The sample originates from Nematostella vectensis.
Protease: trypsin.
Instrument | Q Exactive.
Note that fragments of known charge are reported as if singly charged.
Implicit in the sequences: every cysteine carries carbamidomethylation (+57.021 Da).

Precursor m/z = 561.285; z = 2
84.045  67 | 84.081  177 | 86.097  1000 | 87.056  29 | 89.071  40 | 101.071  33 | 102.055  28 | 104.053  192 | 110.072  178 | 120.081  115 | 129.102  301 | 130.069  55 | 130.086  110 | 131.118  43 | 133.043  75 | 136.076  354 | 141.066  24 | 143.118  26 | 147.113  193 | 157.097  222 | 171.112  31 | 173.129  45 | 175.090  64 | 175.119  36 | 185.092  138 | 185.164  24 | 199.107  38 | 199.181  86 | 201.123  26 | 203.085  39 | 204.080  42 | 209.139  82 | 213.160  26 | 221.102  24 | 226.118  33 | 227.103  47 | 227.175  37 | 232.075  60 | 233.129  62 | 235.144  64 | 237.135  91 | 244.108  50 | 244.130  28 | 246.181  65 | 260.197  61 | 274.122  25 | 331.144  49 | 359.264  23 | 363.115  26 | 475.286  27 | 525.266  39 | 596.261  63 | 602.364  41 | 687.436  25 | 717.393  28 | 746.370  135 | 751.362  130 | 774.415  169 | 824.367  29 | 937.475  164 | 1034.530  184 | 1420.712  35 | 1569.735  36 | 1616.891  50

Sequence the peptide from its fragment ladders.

Precursor: m/z 561.285; charge: 2+; neutral mass: 1120.555 Da.

In the y series, reading runs from the C-terminus and begins at water plus a proton (19.018):
y1 147.113: +128.095 = K
y2 246.181: +99.068 = V
y3 359.264: +113.083 = L/I
y5 602.364: +243.100 = a mass that would fit D + Q, or E + N, or G + W
y6 717.393: +115.029 = D
y7 774.415: +57.022 = G
y8 937.475: +163.060 = Y
y9 1034.530: +97.055 = P
From the final y ion to the whole peptide (MH+): 87.03 = S

That gives SPYGD[243.100 Da]LVK; these steps do not settle the rest. L is written for L/I.

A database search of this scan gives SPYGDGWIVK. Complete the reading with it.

GW weighs 243.101, for the gap of 243.100.
Its calculated mass is 1120.555 Da, and the precursor gives 1120.555.

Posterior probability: 99%
Assignments:
ion	m/z
y1	147.113
y2	246.181
y3	359.264
y5	602.364
y6	717.393
y7	774.415
y8	937.475
y9	1034.530
b2	185.092
y1-H2O	129.102
y1-NH3	130.086
a2	157.097
int(IV-CO)	185.164
int(IV)	213.160
int(GW)	244.108
immonium K-NH3	84.081
immonium L/I	86.097
immonium Y	136.076